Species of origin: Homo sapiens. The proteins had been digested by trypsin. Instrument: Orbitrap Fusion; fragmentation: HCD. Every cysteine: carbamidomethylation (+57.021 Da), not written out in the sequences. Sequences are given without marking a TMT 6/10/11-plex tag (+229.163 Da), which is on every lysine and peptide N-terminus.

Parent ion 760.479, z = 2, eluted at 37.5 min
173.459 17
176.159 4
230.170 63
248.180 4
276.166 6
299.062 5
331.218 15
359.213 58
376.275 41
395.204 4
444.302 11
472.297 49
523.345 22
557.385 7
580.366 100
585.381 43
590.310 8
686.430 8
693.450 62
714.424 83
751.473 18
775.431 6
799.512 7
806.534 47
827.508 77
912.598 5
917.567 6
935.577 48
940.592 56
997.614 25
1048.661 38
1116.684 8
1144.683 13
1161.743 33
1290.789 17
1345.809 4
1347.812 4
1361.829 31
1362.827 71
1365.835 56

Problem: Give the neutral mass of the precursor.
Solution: Taking the proton mass 1.00728 off the m/z and then multiplying by 2 gives 1518.943 Da.

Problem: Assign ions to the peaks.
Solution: y3 580.366, b4 714.424, b5 827.508, whole tag 230.170, y4 693.450, b1 359.213, b6 940.592, b2 472.297, y6 935.577, y5 806.534, b3 585.381, y1 376.275, y7 1048.661, y8 1161.743, b7 997.614, y2 523.345, parent-H2O(2+) 751.473, a1 331.218, b8 1144.683, a2 444.302, a4 686.430, a8 1116.684, a5 799.512, a3 557.385, y6-H2O 917.567, a6 912.598

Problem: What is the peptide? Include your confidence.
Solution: ELLELLGFK [99%]